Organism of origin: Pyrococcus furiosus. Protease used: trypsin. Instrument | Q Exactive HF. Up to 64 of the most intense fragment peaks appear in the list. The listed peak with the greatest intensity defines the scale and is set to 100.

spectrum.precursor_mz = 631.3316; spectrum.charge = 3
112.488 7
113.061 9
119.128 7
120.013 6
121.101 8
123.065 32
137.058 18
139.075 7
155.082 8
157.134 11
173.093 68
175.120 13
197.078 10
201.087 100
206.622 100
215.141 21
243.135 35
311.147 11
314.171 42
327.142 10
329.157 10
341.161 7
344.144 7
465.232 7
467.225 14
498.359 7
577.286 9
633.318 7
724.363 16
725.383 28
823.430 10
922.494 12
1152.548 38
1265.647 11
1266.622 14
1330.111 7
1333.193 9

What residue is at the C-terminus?
Arginine (R)

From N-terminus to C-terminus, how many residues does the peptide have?
16 residues.

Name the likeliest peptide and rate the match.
{"AEIEAIIDDVVKEYER": 0.99}

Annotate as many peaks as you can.
173.093 a_2; 175.120 y_1; 201.087 b_2; 215.141 int. EI-CO; 243.135 int. EI; 314.171 b_3; 344.144 int. IDD; 467.225 y_3; 633.318 y_10 2+; 724.363 y_5; 725.383 y_12 2+; 823.430 y_6; 922.494 y_7; 1152.548 y_9; 1265.647 y_10

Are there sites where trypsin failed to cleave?
The missed-cleavage count is 1, with no cut after K12.